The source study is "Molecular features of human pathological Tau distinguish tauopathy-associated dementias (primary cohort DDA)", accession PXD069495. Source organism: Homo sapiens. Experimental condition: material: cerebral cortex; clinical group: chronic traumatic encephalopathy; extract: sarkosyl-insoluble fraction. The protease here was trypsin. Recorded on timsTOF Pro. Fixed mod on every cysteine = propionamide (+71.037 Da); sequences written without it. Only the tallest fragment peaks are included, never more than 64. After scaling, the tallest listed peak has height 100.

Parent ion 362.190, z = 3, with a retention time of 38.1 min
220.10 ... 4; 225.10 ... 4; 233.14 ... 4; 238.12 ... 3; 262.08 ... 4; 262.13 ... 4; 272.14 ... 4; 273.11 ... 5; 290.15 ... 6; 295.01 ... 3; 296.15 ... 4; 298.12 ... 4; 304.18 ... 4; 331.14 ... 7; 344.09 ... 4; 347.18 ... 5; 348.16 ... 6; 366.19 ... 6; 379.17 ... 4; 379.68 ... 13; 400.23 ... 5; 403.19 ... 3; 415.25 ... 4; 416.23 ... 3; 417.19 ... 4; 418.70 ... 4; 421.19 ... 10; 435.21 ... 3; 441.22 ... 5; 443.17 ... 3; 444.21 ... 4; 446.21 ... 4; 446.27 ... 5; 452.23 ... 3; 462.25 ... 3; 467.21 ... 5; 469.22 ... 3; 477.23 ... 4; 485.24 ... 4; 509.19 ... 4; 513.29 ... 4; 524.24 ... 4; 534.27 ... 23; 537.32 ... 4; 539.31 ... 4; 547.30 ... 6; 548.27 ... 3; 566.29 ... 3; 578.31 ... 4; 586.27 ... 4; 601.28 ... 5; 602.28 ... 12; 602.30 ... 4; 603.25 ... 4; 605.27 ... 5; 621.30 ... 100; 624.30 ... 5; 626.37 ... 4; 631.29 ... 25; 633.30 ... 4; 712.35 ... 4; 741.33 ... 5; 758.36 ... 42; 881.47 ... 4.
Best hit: VNLHSLMDR
Est. probability: 99%
Modified residues: none
Calculated mass: 1083.5495 Da
Matched intensity: 44%
Backbone bonds with an ion: 5 of 8
Protein match: Endonuclease domain-containing 1 protein (ENDOD1, O94919)
Location: 176-184
Measured neutral mass: 1083.548 Da
Termini: one end was not made by the enzyme
Order not fixed by the main ion series: V1-L3, D8-R9
Labelled peaks: 290.15 is y2, 421.19 is y3, 534.27 is y4, 621.30 is y5, 758.36 is y6, 379.68 is y6(2+), 272.14 is y2-H2O, 741.33 is y6-NH3, 452.23 is internal NLHS